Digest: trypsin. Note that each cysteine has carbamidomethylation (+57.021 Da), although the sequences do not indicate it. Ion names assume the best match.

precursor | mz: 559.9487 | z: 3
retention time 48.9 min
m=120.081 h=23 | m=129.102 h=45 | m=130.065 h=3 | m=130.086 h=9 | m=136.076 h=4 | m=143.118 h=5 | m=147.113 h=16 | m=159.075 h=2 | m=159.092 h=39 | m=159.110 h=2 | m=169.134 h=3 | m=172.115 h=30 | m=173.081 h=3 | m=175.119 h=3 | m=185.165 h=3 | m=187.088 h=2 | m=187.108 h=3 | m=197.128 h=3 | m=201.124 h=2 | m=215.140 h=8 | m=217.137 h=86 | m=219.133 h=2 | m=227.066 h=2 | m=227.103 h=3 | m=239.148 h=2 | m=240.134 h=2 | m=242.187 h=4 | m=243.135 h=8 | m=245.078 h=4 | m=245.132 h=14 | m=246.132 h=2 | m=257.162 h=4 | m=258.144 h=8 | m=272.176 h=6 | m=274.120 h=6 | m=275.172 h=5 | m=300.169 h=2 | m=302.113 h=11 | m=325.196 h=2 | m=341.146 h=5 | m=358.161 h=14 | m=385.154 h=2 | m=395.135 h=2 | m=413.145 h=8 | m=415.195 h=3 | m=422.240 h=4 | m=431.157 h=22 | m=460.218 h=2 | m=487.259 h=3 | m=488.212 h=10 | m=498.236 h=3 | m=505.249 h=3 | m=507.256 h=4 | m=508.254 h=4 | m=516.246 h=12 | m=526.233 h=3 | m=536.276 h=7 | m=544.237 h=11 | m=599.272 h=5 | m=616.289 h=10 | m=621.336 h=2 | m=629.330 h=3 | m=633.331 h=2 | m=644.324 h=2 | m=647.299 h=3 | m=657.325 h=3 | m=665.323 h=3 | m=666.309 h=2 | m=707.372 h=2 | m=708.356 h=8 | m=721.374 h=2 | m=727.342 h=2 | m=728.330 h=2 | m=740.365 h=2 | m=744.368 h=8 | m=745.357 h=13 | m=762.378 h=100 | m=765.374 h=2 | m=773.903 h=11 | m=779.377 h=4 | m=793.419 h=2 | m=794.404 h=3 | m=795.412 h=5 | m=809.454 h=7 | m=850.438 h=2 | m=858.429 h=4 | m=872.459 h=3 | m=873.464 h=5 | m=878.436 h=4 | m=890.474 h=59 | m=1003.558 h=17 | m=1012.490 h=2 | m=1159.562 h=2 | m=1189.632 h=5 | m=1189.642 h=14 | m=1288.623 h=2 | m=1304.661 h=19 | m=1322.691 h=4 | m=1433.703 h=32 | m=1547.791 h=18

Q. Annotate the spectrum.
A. 762.378 = y_6, 217.137 = a_2, 890.474 = y_7, 129.102 = y_1-H2O, 159.092 = immonium W, 1433.703 = y_11, 120.081 = immonium F, 431.157 = int. EDW, 1304.661 = y_10, 1003.558 = y_8, 147.113 = y_1, 245.132 = b_2, 358.161 = int. LED, 745.357 = y_6-NH3, 302.113 = int. DW, 544.237 = int. LEDW, 773.903 = y_12^2+, 488.212 = int. PENF, 130.086 = y_1-NH3, 708.356 = y_11-H2O^2+, 215.140 = int. LE-CO, 243.135 = int. LE, 744.368 = y_6-H2O, 413.145 = int. EDW-H2O, 258.144 = y_2-NH3, 536.276 = y_4, 274.120 = int. DW-CO, 272.176 = int. WI-CO, 341.146 = int. PEN, 1189.632 = y_9, 275.172 = y_2, 257.162 = y_2-H2O, 245.078 = int. ED, 242.187 = int. IK, 422.240 = y_3, 507.256 = b_8^2+, 665.323 = y_5, 872.459 = y_7-H2O, 415.195 = int. DWI, 227.103 = int. PE, 300.169 = int. WI, 644.324 = y_10-NH3^2+, 227.066 = int. ED-H2O

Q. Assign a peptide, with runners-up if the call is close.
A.
#1 MLEDWIKPENFQK (very strong, 99%)